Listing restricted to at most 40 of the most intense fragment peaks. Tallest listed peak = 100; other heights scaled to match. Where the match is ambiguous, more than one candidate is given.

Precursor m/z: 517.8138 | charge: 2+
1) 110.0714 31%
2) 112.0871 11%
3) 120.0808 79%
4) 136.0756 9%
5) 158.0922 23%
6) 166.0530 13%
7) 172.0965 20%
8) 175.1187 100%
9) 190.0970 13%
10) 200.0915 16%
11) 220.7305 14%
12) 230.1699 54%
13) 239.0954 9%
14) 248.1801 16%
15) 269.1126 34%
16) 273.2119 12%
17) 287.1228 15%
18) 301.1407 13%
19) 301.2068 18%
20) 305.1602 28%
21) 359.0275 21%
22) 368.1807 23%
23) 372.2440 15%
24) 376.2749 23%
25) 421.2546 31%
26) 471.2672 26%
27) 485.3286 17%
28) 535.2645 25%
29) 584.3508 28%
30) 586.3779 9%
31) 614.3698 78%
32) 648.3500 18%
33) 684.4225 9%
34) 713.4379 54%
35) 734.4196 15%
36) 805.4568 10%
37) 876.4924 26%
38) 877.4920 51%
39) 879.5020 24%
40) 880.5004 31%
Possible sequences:
1. (+229.16)-AALEVFR (confidence 0.98)
Modified residues: a TMT 6/10/11-plex tag on the N-terminus; Calculated mass: 1033.6123 Da; Matched intensity: 51%; Backbone bonds with an ion: 6 of 6; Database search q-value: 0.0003; Stretches of unproven order: none
Peak identities: imm. R-NH3 = 112.0871, imm. F = 120.0808, y1-NH3 = 158.0922, y1 = 175.1187, whole tag = 230.1699, a1 = 273.2119, b1 = 301.2068, y2-NH3 = 305.1602, b2 = 372.2440, y3 = 421.2546, b3 = 485.3286, a4 = 586.3779, b4 = 614.3698, b5 = 713.4379, y6 = 734.4196

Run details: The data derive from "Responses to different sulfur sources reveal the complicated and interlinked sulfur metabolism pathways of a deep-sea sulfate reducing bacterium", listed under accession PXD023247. Organism of origin: Oceanidesulfovibrio marinus. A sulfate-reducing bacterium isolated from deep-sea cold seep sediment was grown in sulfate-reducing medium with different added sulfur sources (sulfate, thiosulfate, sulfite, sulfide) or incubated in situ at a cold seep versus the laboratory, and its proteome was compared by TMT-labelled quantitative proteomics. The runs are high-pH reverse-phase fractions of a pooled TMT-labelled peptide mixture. Sample details: run type: fraction series; strain: CS1; material: cells. The enzyme used for digestion was trypsin. Setup: Q Exactive Plus, HCD.